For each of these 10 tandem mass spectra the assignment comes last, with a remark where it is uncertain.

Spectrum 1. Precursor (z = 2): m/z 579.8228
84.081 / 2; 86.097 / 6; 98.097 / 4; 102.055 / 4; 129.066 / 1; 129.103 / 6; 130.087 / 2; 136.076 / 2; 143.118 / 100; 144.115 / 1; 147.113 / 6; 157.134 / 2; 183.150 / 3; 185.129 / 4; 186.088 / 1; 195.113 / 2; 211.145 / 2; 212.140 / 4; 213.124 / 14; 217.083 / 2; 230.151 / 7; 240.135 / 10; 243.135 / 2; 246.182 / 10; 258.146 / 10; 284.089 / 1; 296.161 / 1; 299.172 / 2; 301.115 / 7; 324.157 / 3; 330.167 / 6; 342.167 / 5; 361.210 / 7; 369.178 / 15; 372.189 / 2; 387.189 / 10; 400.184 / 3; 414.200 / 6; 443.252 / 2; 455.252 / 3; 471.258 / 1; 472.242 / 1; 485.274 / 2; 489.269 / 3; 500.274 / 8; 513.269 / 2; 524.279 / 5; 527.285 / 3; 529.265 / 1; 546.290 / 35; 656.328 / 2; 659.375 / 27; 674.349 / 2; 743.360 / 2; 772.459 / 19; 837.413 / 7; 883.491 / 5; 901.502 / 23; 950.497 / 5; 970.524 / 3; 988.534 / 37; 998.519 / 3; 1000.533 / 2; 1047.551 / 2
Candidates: no reliable match

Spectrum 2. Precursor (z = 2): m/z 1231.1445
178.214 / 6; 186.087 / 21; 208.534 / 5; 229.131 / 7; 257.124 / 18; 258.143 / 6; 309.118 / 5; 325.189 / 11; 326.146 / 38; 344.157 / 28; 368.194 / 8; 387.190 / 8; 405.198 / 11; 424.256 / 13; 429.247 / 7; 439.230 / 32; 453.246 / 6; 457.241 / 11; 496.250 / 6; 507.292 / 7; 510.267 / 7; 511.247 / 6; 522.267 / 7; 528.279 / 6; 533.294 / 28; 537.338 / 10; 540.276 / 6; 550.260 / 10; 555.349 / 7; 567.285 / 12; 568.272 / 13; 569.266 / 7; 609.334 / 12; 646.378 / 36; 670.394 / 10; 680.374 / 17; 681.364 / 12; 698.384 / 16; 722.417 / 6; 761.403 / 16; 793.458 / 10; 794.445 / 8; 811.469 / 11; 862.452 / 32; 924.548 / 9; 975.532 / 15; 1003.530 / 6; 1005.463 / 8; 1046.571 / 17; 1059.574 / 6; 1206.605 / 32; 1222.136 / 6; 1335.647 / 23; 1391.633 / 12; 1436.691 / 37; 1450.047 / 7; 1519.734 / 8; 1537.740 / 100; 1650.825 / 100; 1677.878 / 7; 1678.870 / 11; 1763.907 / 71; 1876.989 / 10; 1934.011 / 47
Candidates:
* NAASIAGLLLTTEC[Carbamidomethyl]AITDIKEEK (confidence 99%)
Modified residues: carbamidomethylation on C14 | Monoisotopic mass: 2460.2782 Da | Residues whose order the peaks leave open: N1-A2, E21-K23
Matched peaks: 1537.740 [y13]; 1650.825 [y14]; 1763.907 [y15]; 1934.011 [y17]; 326.146 [b4-H2O]; 1436.691 [y12]; 646.378 [y5]; 1206.605 [y10]; 862.452 [y7]; 439.230 [b5-H2O]; 533.294 [y4]; 344.157 [b4]; 1335.647 [y11]; 186.087 [b2]; 257.124 [b3]; 680.374 [b8-H2O]; 1046.571 [y9]; 698.384 [b8]; 761.403 [y6]; 975.532 [y8]; 568.272 [b7-NH3]; 681.364 [b8-NH3]; 567.285 [b7-H2O]; 405.198 [y3]; 457.241 [b5]; 811.469 [b9]; 1876.989 [y16]; 670.394 [a8]; 793.458 [b9-H2O]; 924.548 [b10]; 387.190 [y3-H2O]; 1519.734 [y13-H2O]; 794.445 [b9-NH3]; 510.267 [b6-H2O]; 569.266 [b7-NH3 iso1]; 229.131 [a3]; 429.247 [a5]; 258.143 [y2-H2O]; 511.247 [b6-NH3]; 528.279 [b6]; 1059.574 [y19^2+]; 1222.136 [parent-H2O^2+]

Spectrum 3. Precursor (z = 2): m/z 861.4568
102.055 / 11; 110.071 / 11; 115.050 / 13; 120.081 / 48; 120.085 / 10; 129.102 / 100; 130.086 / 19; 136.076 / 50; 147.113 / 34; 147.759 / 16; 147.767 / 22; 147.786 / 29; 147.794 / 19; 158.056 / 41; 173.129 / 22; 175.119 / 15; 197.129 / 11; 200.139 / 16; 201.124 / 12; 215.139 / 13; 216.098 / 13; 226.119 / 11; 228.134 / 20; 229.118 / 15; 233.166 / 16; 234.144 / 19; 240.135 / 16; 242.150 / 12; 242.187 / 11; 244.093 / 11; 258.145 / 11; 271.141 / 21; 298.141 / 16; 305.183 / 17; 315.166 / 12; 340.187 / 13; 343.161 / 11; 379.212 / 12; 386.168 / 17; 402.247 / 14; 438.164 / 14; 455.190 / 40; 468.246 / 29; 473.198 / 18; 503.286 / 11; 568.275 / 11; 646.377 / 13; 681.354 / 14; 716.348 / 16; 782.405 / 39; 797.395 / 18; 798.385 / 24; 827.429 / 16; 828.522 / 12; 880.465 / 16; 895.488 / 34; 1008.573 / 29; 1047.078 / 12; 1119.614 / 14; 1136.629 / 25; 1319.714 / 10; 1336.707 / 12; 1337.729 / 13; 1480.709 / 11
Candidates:
* [Acetyl]-N[Deamidated]LDSLQLLTNVYASK (confidence 99%)
Modified residues: acetylation on the N-terminus and deamidation on N1 | Monoisotopic mass: 1720.8883 Da | Residues whose order the peaks leave open: N1-L5, N10-V11
Matched peaks: 129.102 [y1-H2O]; 136.076 [immonium Y]; 782.405 [y7]; 147.113 [y1]; 895.488 [y8]; 468.246 [y4]; 1008.573 [y9]; 1136.629 [y10]; 130.086 [y1-NH3]; 234.144 [y2]; 305.183 [y3]; 1119.614 [y10-NH3]; 681.354 [y6]; 315.166 [TNV internal]; 1319.714 [y12-NH3]

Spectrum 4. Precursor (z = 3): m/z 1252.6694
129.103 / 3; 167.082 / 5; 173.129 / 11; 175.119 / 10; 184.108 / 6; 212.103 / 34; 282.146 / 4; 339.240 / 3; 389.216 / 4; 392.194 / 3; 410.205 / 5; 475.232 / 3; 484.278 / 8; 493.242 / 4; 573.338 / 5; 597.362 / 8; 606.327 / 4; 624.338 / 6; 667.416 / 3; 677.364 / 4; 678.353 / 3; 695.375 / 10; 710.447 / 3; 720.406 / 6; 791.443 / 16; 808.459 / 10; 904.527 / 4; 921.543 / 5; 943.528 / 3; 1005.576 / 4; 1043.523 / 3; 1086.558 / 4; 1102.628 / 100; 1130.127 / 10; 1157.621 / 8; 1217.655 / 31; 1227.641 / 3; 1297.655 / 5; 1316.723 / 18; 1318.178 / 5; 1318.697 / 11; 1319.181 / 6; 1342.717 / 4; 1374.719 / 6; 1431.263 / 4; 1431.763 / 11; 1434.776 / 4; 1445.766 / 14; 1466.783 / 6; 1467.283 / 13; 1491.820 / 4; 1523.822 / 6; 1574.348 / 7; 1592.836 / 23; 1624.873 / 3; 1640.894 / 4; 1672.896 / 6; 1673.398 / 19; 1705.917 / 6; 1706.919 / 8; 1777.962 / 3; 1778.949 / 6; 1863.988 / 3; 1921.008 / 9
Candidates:
* SIPNPTTLAIINM[Oxidation]DPLKGSAIFEVDPTIAFAIVDR (confidence 99%)
Modified residues: oxidation on M13 | Monoisotopic mass: 3754.9855 Da | Residues whose order the peaks leave open: S1-N4, P5-L8, N12-D14, P15-K17, S19-A20, A31-I32, V33-D34
Matched peaks: 1102.628 [y10]; 212.103 [PN internal]; 1217.655 [y11]; 1592.836 [y14]; 1673.398 [y31^2+ iso1]; 1316.723 [y12]; 791.443 [y7]; 1445.766 [y13]; 1467.283 [y27^2+ iso1]; 1318.697 [b25-H2O^2+]; 173.129 [a2]; 1431.763 [y26^2+ iso1]; 175.119 [y1]; 1130.127 [y21^2+]; 1921.008 [y18]; 484.278 [PTTLA internal]; 597.362 [PTTLAI internal]; 1706.919 [y15 iso1]; 624.338 [PNPTTL internal]; 184.108 [PN-CO internal]; 1466.783 [y27^2+]; 1319.181 [b25-NH3^2+]; 1705.917 [y15]; 720.406 [y6]; 1374.719 [y25^2+]; 1672.896 [y31^2+]; 573.338 [y5]; 410.205 [PNPT internal]; 1318.178 [y24^2+]; 904.527 [y8]; 1431.263 [y26^2+]; 1640.894 [y31-CH4SO^2+]; 1342.717 [y25-CH4SO^2+]; 1434.776 [y27-CH4SO^2+]; 389.216 [y3]; 1005.576 [y9]; 339.240 [PLK internal]; 1863.988 [y17]

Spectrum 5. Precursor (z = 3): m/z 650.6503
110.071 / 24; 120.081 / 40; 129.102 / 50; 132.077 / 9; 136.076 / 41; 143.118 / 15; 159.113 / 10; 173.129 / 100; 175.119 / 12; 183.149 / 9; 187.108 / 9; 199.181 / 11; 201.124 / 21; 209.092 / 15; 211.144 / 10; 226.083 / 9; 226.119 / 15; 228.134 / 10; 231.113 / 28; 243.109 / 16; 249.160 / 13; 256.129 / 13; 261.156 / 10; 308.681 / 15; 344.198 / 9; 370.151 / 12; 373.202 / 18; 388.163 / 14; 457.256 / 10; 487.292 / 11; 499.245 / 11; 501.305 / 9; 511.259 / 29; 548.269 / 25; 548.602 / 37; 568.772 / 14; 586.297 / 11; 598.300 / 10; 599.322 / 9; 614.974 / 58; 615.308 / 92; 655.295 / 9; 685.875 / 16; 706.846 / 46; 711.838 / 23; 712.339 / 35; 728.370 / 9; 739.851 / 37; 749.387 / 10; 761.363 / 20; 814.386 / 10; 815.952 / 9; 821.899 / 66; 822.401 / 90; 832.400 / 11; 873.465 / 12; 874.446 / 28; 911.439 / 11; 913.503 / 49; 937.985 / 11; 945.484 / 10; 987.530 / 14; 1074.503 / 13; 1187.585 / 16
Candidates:
* [Acetyl]-SIFM[Oxidation]LYDFEEGERVR as its M+1 isotope (confidence 90%)
Modified residues: acetylation on the N-terminus and oxidation on M4 | Monoisotopic mass: 1947.9037 Da | Residues whose order the peaks leave open: S1-M4, L5-Y6, G11-V14
Matched peaks: 706.846 [y11^2+]; 136.076 [immonium Y]; 120.081 [immonium F]; 511.259 [y8^2+]; 874.446 [y7]; 373.202 [y6^2+]; 308.681 [y5^2+]; 568.772 [y9^2+]; 175.119 [y1]; 749.387 [b6-CH4SO]; 728.370 [y6-NH3]; 599.322 [y5-NH3]

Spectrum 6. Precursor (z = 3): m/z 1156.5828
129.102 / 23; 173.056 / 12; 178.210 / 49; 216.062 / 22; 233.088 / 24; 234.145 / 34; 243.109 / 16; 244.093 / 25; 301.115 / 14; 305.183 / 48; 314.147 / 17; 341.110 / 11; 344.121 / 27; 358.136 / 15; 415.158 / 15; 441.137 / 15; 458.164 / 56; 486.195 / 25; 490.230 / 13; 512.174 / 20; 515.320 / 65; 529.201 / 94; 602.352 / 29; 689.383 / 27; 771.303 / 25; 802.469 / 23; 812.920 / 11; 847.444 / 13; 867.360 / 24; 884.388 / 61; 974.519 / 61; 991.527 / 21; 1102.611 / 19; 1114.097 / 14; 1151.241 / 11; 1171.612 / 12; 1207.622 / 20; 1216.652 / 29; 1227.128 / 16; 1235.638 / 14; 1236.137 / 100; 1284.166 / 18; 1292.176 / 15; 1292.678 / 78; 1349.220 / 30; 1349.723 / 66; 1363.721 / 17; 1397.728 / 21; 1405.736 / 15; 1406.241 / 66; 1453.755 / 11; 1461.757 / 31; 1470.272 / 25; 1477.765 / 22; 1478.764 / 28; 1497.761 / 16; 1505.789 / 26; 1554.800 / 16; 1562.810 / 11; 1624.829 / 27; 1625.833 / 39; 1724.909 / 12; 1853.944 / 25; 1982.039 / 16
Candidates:
* [Acetyl]-GDQ[Deamidated]NAQNLLGADFVKEVFN[Deamidated]FNKGDISSPIASK (confidence 85%)
* [Acetyl]-GDQN[Deamidated]AQNLLGADFVKEVFN[Deamidated]FNKGDISSPIASK (confidence 5%)
Modified residues: acetylation on the N-terminus, deamidation on Q3 and deamidation on N19 | Monoisotopic mass: 3466.6892 Da | Residues whose order the peaks leave open: G1-Q3, A11-V14, G23-D24, P28-I29, S31-K32
Matched peaks, assuming the first: 1236.137 [y23^2+]; 529.201 [b5]; 1292.678 [y24^2+]; 1349.723 [y25^2+ iso1]; 1406.241 [y26^2+]; 515.320 [y5]; 974.519 [y10]; 884.388 [b8]; 458.164 [b4]; 305.183 [y3]; 1625.833 [y15]; 234.145 [y2]; 1461.757 [y14-NH3]; 1349.220 [y25^2+]; 602.352 [y6]; 1216.652 [y12]; 1478.764 [y14]; 689.383 [y7]; 344.121 [b3]; 1505.789 [y28^2+]; 771.303 [b7]; 244.093 [Q[Deamidated]N internal]; 1470.272 [y27^2+]; 1853.944 [y17]; 867.360 [b8-NH3]; 802.469 [y8]; 129.102 [y1-H2O]; 1397.728 [y26-NH3^2+]; 991.527 [y18^2+]; 512.174 [b5-NH3]; 1207.622 [y22^2+]; 1102.611 [y11]; 1284.166 [y24-NH3^2+]; 314.147 [NAQ internal]; 1363.721 [y13]; 243.109 [QN internal]; 1982.039 [y18]; 1227.128 [y23-H2O^2+]; 441.137 [b4-NH3]; 1724.909 [y16]; 173.056 [GD internal]; 1562.810 [y29^2+]

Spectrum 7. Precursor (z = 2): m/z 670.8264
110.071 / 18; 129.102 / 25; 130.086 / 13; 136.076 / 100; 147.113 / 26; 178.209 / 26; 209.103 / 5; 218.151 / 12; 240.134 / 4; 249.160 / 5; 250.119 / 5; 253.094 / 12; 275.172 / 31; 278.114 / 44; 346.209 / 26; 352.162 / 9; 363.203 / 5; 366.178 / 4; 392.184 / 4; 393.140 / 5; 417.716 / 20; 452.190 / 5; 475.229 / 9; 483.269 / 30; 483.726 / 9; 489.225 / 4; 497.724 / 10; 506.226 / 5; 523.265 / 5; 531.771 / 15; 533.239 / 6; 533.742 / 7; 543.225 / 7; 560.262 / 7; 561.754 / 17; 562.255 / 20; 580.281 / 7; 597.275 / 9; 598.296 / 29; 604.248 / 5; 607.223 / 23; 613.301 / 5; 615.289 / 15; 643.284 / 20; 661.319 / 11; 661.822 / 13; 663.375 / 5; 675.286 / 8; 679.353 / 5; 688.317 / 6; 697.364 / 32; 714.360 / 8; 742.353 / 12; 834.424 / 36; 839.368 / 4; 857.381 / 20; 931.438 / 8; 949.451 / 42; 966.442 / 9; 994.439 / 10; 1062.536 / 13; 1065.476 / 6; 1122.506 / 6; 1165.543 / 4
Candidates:
* GGYLDHVN[Deamidated]HAGAK as its M+1 isotope (confidence 99%)
Modified residues: deamidation on N8 | Monoisotopic mass: 1338.6317 Da | Residues whose order the peaks leave open: none
Matched peaks: 136.076 [immonium Y]; 278.114 [b3]; 949.451 [y9]; 834.424 [y8]; 697.364 [y7]; 275.172 [y3]; 483.269 [y5]; 598.296 [y6]; 346.209 [y4]; 147.113 [y1]; 129.102 [y1-H2O]; 857.381 [b8]; 643.284 [b6]; 417.716 [y8^2+]; 562.255 [b11^2+ iso1]; 110.071 [immonium H]; 561.754 [b11^2+]; 615.289 [a6]; 531.771 [y10^2+]; 130.086 [y1-NH3]; 661.822 [parent-H2O^2+ iso1]; 1062.536 [y10]; 253.094 [DH internal]; 742.353 [b7]; 218.151 [y2]; 661.319 [parent-H2O^2+]; 497.724 [b9^2+]; 994.439 [b9]; 475.229 [y9^2+]; 352.162 [DHV internal]; 597.275 [b12^2+]; 966.442 [a9]; 714.360 [a7]; 931.438 [y9-H2O]; 533.742 [b10^2+ iso1]; 533.239 [b10^2+]; 1065.476 [b10]; 1122.506 [b11]; 613.301 [y11^2+]; 506.226 [b5]; 209.103 [HA internal]; 250.119 [a3]; 489.225 [HVN[Deamidated]H internal]; 839.368 [b8-H2O]; 366.178 [LDH internal]; 392.184 [YLD internal]

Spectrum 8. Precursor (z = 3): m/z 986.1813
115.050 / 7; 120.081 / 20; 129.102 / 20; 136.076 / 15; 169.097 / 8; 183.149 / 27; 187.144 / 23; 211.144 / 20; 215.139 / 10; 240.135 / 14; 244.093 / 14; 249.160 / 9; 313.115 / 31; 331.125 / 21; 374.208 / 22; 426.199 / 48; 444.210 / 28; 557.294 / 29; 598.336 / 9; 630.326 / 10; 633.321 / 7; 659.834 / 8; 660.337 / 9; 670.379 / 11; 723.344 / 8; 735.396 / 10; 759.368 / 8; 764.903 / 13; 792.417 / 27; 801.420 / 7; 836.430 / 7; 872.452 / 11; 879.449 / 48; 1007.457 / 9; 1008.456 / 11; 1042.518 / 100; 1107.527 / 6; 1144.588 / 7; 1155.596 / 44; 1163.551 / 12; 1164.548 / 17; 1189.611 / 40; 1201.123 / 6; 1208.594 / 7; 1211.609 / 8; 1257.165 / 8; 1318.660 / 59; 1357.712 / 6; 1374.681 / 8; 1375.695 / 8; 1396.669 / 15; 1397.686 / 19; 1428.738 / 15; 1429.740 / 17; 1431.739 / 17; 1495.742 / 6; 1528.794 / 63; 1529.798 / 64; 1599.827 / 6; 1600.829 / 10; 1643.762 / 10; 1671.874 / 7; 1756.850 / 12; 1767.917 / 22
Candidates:
* [Acetyl]-AESIIIEKDFPAAPIYIYSGHYLFR as its M+1 isotope (confidence 99%)
Modified residues: acetylation on the N-terminus | Monoisotopic mass: 2954.5218 Da | Residues whose order the peaks leave open: A1-I4, I5-F10, P11-A12, Y22-R25
Matched peaks: 1042.518 [y8]; 1529.798 [y12 iso1]; 1528.794 [y12]; 1318.660 [y10]; 879.449 [y7]; 1155.596 [y9]; 792.417 [y6]; 374.208 [PIY internal]; 1767.917 [y15]; 120.081 [immonium F]; 1431.739 [y11]; 136.076 [immonium Y]; 240.135 [PAA internal]; 764.903 [y12^2+]; 735.396 [y5]; 1600.829 [y13 iso1]; 660.337 [y10^2+ iso1]; 598.336 [y4]; 659.834 [y10^2+]; 1257.165 [y21^2+]; 1599.827 [y13]

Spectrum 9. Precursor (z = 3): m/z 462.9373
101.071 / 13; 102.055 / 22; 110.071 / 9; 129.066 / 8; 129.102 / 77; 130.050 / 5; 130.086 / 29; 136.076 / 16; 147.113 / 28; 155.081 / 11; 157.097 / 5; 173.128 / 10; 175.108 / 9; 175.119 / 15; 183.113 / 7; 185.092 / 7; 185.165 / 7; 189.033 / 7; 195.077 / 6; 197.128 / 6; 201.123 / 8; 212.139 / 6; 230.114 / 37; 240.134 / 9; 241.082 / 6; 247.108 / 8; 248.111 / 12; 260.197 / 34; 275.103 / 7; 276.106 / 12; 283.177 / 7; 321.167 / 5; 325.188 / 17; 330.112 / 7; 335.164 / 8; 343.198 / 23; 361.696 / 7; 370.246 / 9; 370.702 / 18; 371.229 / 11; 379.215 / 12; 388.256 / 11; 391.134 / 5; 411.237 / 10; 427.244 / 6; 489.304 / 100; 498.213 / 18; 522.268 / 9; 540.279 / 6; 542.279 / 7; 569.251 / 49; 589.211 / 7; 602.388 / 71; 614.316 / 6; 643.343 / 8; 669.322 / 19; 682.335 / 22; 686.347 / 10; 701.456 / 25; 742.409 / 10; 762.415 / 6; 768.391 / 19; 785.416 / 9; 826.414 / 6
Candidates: no reliable match

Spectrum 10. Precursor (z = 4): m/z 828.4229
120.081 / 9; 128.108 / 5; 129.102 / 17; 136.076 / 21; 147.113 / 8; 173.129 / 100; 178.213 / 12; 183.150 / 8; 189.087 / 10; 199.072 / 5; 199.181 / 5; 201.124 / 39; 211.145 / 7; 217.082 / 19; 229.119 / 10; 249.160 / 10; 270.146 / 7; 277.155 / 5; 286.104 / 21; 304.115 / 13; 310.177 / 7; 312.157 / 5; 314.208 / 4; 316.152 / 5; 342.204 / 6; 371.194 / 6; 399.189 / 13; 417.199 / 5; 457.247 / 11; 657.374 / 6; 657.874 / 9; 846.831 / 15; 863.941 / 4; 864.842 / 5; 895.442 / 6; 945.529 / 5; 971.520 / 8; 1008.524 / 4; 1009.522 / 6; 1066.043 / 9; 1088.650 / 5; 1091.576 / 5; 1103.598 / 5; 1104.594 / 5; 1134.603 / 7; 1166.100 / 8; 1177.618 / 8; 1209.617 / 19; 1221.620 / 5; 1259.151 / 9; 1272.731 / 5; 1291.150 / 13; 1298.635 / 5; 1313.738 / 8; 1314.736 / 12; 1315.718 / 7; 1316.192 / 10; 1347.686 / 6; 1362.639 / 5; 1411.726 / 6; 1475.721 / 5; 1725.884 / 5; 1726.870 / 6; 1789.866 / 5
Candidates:
* SISESILYSSIDLLADKLEESDKM[Oxidation]AVFYK (confidence 99%)
Modified residues: oxidation on M24 | Monoisotopic mass: 3309.6578 Da | Residues whose order the peaks leave open: S1-I2, S3-E4, S5-I6, S10-I11, A15-K17, E19-V26
Matched peaks: 173.129 [a2]; 201.124 [b2]; 136.076 [immonium Y]; 286.104 [SES-H2O internal]; 1209.617 [y21^2+]; 217.082 [SE internal]; 129.102 [y1-H2O]; 399.189 [b4-H2O]; 304.115 [SES internal]; 1291.150 [y22^2+]; 457.247 [y3]; 229.119 [ID internal]; 189.087 [SE-CO internal]; 249.160 [LY-CO internal]; 120.081 [immonium F]; 1066.043 [y18^2+]; 1259.151 [y22-CH4SO^2+]; 1177.618 [y21-CH4SO^2+]; 147.113 [y1]; 1166.100 [y20^2+]; 310.177 [y2]; 270.146 [b3-H2O]; 1347.686 [y23^2+]; 1411.726 [y12-CH4SO]; 342.204 [IDL internal]; 895.442 [y15^2+]; 1726.870 [y15-CH4SO iso1]; 1298.635 [y11-CH4SO]; 1725.884 [y15-CH4SO]; 1475.721 [y12]; 277.155 [LY internal]; 1789.866 [y15]; 199.072 [SE-H2O internal]; 1362.639 [y11]; 417.199 [b4]; 316.152 [SID internal]; 1008.524 [y17^2+]; 314.208 [SIL internal]

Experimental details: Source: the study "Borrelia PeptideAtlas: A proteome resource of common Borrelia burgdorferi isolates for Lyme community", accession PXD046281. The sample was prepared from Borreliella burgdorferi.